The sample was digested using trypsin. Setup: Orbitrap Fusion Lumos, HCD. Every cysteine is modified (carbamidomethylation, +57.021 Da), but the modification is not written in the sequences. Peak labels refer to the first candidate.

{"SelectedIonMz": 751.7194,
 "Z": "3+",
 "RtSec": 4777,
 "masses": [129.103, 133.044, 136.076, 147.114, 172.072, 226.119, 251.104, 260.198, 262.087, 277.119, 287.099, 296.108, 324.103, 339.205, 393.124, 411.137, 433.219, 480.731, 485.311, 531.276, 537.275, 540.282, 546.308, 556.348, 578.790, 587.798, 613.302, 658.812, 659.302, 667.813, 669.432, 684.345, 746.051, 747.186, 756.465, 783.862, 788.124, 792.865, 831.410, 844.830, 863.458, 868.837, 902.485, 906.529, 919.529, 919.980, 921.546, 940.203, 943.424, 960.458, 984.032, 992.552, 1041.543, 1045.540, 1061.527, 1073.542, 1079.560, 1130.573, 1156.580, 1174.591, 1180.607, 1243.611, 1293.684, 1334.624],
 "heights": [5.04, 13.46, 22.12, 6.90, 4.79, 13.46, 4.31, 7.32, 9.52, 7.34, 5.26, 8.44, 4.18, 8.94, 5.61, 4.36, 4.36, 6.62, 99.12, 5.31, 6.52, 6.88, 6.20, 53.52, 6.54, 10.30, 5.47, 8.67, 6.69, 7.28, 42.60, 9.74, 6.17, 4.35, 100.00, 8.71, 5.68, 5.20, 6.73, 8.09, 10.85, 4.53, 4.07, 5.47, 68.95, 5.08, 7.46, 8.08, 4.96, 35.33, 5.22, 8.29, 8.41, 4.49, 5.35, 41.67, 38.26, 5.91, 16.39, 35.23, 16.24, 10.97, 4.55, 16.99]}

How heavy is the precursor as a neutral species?
Subtract 1.00728 from the m/z and multiply the result by 3: 2252.136 Da.

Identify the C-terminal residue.
Lysine (K).

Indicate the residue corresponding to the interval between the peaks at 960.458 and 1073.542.
Difference 113.084, in line with leucine or isoleucine (L/I) (residue mass 113.084).

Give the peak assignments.
y1 +K 147.114; y2 +I 260.198; y4 +PQ 485.311; y5 +A 556.348; y6 +L 669.432; y7 +S 756.465; y8 +Y 919.529; y9 +C 1079.560; y9++ 540.282; y10 +T 1180.607; y11 +L 1293.684; y14++ +RFE 863.458; y16++ +QI 984.032; y17++ +D 1041.543; b2 +GN 172.072; b3 +D 287.099; b6 +QIR 684.345; b7 +F 831.410; b8 +E 960.458; b8++ 480.731; b9 +L 1073.542; b9++ 537.275; b10 +T 1174.591; b10++ 587.798; b11 +C 1334.624; b11++ 667.813; b13++ +YS 792.865; y1-H2O 129.103; y9-H2O++ 531.276; b8-NH3 943.424; b10-H2O 1156.580; b10-H2O++ 578.790; b11-H2O++ 658.812; b11-NH3++ 659.302; b13-H2O++ 783.862; parent-NH3+++ 746.051; int. PQ 226.119; int. YS 251.104; int. TC 262.087; int. FE 277.119; int. CY-CO 296.108; int. CY 324.103; int. PQI 339.205; int. CYS-H2O 393.124; int. CYS 411.137; int. RFE 433.219; int. IRFE 546.308; immonium C(cam) 133.044; immonium Y 136.076

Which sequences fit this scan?
- GNDQIRFELTCYSLAPQIK 0.99